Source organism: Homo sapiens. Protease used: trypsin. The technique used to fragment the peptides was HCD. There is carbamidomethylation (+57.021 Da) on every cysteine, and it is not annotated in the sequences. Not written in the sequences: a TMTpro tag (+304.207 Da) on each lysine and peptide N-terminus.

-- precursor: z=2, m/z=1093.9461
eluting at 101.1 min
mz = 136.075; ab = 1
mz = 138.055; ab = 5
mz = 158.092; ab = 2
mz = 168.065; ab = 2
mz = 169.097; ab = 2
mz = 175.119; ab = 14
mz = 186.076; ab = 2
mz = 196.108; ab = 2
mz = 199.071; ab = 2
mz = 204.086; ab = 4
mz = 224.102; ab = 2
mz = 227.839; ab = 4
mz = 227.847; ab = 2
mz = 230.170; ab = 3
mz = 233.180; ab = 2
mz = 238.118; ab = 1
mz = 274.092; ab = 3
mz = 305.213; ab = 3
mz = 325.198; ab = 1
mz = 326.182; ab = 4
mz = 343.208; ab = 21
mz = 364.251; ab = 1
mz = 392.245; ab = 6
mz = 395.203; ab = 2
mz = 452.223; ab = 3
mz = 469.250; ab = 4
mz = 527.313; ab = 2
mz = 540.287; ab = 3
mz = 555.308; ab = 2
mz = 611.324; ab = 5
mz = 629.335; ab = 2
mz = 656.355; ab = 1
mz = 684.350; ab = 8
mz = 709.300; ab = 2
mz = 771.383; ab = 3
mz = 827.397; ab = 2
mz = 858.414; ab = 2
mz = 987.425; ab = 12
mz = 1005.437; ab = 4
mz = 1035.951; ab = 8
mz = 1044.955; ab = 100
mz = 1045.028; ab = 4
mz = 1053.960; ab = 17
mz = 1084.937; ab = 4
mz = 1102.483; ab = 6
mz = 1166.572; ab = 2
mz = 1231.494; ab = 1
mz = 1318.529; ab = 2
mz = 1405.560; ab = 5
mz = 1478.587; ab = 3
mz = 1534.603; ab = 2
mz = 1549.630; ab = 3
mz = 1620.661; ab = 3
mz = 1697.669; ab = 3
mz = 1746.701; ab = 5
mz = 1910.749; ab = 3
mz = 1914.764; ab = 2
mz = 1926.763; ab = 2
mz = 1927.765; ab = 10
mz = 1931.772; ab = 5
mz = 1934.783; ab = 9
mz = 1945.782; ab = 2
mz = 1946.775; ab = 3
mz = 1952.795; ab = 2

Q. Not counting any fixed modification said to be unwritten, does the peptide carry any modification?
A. Yes, record phosphorylation on S14.

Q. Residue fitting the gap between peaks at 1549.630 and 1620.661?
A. The interval measures 71.031 and matches alanine (A), residue mass 71.037.

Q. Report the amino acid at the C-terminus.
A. R (arginine).

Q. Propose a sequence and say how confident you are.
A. SYESSEDCSEAAGS[Phospho]PAR (99%)

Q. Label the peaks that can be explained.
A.
  136.075 Imm-Y
  158.092 y1-NH3
  169.097 internal PA
  175.119 y1
  305.213 intact tag
  325.198 y3-H2O
  326.182 y3-NH3
  343.208 y3
  364.251 a1
  392.245 b1
  469.250 y5-H3PO4
  527.313 a2
  540.287 y6-H3PO4
  555.308 b2
  611.324 y7-H3PO4
  656.355 a3
  684.350 b3
  709.300 y7
  771.383 b4
  827.397 y9-H3PO4
  858.414 b5
  987.425 y10-H3PO4
  1044.955 p-H3PO4++
  1084.937 p-H2O++
  1102.483 b7
  1231.494 y12-H3PO4
  1318.529 y13-H3PO4
  1405.560 y14-H3PO4
  1478.587 b10
  1534.603 y15-H3PO4
  1549.630 b11
  1620.661 b12
  1697.669 y16-H3PO4
  1746.701 b14-H3PO4

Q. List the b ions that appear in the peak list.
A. b1, b2, b3, b4, b5, b7, b10, b11 and b12.

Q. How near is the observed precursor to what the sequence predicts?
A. Calc. m/z 1093.9471, error -0.9 ppm.